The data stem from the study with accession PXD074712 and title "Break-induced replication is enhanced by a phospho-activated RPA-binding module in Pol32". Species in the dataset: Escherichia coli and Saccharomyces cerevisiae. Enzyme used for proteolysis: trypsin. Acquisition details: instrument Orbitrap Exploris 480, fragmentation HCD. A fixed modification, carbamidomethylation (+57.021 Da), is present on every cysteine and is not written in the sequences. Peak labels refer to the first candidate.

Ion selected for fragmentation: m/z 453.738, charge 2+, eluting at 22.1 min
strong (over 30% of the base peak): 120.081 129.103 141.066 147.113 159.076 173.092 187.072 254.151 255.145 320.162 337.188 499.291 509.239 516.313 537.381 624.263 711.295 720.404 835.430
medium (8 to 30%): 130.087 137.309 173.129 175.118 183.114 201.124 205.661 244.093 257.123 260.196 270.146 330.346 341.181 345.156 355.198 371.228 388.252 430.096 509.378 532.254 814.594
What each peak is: y_1 (147.113) | y_2 (260.196) | y_3 (388.252) | y_4 (516.313) | y_6 (720.404) | y_7 (835.430) | b_2 (187.072) | b_3 (244.093) | y_1-H2O (129.103) | y_1-NH3 (130.087) | y_3-NH3 (371.228) | y_4-NH3 (499.291) | a_2 (159.076) | imm. F (120.081)
Peptide: ADGFQQLK
Probability correct: 99%
Other possibilities: none in contention
Modifications: none; Formula: C40H63N11O13; Monoisotopic mass: 905.4607 Da; Matched intensity: 41%; Cleavages seen: 7 of 7; Protein match: Ribosomal RNA large subunit methyltransferase J (rlmJ, P37634); Order not fixed by the main ion series: none